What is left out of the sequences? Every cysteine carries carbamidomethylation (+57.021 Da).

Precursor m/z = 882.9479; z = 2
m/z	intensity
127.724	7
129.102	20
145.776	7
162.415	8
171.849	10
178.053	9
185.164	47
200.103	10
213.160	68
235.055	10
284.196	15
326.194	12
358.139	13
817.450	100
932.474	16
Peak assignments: 817.450 (y7); 932.474 (y8); 213.160 (b2); 284.196 (b3); 129.102 (y1-H2O); 185.164 (a2); 200.103 (AQ internal)
Putative peptide: VLAQNSGYDPMETLVK (prob. 90%)
PTMs: none
Precursor error: +2.8 ppm
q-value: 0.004
Order taken from the database: V1-L2, Q4-Y8, P10-K16

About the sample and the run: The sample material stems from Salmo salar. Digestion: trypsin. Instrument used: Q Exactive. Fragmentation used: HCD.